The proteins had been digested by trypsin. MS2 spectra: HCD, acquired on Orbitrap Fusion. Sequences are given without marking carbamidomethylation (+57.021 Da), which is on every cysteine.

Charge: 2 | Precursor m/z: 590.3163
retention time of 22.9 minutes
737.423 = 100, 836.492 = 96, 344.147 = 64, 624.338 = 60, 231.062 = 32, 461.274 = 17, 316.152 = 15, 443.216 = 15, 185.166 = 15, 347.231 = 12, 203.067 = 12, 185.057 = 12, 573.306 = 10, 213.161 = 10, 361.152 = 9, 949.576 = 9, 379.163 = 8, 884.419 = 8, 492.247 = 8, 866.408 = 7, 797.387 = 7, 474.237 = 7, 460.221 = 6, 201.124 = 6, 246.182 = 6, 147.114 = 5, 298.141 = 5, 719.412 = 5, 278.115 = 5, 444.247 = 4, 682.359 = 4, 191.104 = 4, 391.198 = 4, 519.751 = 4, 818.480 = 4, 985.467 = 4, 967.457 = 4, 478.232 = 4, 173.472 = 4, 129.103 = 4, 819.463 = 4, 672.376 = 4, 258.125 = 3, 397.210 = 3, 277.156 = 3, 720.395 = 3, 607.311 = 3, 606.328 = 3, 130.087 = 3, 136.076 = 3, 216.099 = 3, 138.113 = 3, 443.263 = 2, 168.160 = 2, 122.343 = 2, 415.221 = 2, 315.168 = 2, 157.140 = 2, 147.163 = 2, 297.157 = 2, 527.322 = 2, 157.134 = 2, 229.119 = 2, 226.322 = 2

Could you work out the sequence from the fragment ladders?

Neutral mass 1178.618 Da (precursor m/z 590.3163, 2+).

y series read C-terminus first; origin at water plus a proton (19.018):
y1 147.114: +128.096 = K
y2 246.182: +99.068 = V
y3 347.231: +101.049 = T
y4 461.274: +114.043 = N
y5 624.338: +163.064 = Y
y6 737.423: +113.085 = L/I
y7 836.492: +99.069 = V
y8 949.576: +113.084 = L/I
Remainder from the last y ion to MH+: 230.05 = perhaps D + D

b series read N-terminus first; origin at a proton (1.007):
b2 231.062: +230.055 = perhaps D + D
b3 344.147: +113.085 = L/I
b4 443.216: +99.069 = V

Sequence with mass gaps: {230.055}LVLYNTVK. Leu and Ile weigh the same, so both are written L.

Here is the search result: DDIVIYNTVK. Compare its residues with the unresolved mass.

DD weighs 230.054, for the gap of 230.055.
The whole peptide comes to 1178.618 Da, against 1178.618 measured.

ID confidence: confident, 99%
Labelled peaks:
- 147.114: y(1)
- 246.182: y(2)
- 347.231: y(3)
- 461.274: y(4)
- 624.338: y(5)
- 737.423: y(6)
- 836.492: y(7)
- 949.576: y(8)
- 231.062: b(2)
- 344.147: b(3)
- 443.216: b(4)
- 129.103: y(1)-H2O
- 130.087: y(1)-NH3
- 443.263: y(4)-H2O
- 444.247: y(4)-NH3
- 606.328: y(5)-H2O
- 607.311: y(5)-NH3
- 719.412: y(6)-H2O
- 720.395: y(6)-NH3
- 818.480: y(7)-H2O
- 819.463: y(7)-NH3
- 203.067: a(2)
- 316.152: a(3)
- 415.221: a(4)
- 185.166: int IV-CO
- 201.124: int TV
- 213.161: int IV
- 216.099: int NT
- 229.119: int DI
- 277.156: int IY
- 278.115: int YN
- 297.157: int NTV-H2O
- 315.168: int NTV
- 361.152: int YNT-H2O
- 379.163: int YNT
- 391.198: int IYN
- 478.232: int YNTV
- 492.247: int IYNT
- 136.076: imm(Y)